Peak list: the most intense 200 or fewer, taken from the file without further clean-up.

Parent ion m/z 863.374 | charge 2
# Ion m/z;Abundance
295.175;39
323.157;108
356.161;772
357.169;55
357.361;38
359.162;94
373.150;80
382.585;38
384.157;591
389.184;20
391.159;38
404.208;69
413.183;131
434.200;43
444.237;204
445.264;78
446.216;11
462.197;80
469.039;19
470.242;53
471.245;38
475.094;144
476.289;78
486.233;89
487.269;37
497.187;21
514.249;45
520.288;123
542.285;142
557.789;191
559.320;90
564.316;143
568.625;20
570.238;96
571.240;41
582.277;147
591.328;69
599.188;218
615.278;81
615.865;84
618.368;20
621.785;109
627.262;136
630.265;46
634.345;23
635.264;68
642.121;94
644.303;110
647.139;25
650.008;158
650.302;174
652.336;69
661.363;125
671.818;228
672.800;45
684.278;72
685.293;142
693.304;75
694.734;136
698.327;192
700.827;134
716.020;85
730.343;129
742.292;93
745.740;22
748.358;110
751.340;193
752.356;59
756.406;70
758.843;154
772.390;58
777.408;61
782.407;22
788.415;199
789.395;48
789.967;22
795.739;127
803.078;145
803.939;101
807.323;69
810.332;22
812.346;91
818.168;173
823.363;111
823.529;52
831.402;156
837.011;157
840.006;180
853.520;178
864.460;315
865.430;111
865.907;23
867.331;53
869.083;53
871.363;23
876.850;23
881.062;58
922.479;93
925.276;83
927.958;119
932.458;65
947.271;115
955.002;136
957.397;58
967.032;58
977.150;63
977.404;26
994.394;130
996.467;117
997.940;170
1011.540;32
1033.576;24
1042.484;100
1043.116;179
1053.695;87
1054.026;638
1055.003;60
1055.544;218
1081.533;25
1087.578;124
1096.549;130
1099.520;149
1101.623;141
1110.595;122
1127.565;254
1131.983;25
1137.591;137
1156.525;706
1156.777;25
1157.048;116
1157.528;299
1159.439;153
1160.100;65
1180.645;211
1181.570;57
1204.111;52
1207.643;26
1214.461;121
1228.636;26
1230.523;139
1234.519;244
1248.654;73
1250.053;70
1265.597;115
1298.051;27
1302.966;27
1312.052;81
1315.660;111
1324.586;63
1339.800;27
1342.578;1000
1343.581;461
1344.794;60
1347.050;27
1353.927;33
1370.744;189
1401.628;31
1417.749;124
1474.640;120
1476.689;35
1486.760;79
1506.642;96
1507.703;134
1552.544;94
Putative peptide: [+57.0215]-YYWGGQYTWDMAK, 0.75 or something else, 0.25
Neutral mass: 1724.733 Da
Peaks accounted for: y11 (1342.578), a2 (356.161), y10 (1156.525), b2 (384.157), y11 13C (1343.581), y10 13C (1157.528), y6 (751.340), y5 (650.302), b4 (627.262), y8 (1042.484), b3 (570.238), b6 (812.346), b5 (684.278), y11-H2O (1324.586), b7-H2O (957.397), b3 13C (571.240), y4-H2O (446.216)

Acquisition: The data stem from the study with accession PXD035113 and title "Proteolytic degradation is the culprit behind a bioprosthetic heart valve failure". Taxon: Homo sapiens. The study asks which factors drive structural valve deterioration of bioprosthetic heart valves fixed with ethylene glycol diglycidyl ether (EGDE) instead of glutaraldehyde. Proteomes of EGDE-treated bioprosthetic valves explanted because of structural valve deterioration were compared with native aortic valves excised for calcific aortic valve disease. Cleaved with trypsin. Spectra were acquired on maXis.